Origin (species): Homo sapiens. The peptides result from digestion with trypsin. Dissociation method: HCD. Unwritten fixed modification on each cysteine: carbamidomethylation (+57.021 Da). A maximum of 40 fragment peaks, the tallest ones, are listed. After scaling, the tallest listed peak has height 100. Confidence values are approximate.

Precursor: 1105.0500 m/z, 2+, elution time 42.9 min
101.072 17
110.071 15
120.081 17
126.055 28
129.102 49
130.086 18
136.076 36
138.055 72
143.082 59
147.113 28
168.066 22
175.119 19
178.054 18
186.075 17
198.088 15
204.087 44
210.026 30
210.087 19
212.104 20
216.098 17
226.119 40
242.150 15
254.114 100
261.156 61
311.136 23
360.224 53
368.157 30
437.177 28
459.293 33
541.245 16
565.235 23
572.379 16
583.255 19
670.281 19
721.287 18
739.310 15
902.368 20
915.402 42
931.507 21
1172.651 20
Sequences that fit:
  (ac)-TQGGSQSSYVLQTEELVVNK (90%)
Modified residues: acetylation on the N-terminus
Elemental formula: C94H153N25O36
Monoisotopic mass: 2208.0910 Da
Mass error: -2.5 ppm
Taxon: Homo sapiens
Observed mass: 2208.085 Da
Interpreted peaks: 101.07 Imm-Q | 129.10 y1-H2O | 130.09 y1-NH3 | 136.08 Imm-Y | 147.11 y1 | 198.09 int(SQ-H2O) | 216.10 int(SQ) | 242.15 int(LQ) | 254.11 b2-H2O | 261.16 y2 | 311.14 b3-H2O | 360.22 y3 | 368.16 b4-H2O | 459.29 y4 | 572.38 y5 | 670.28 b7-H2O | 931.51 y8 | 1172.65 y10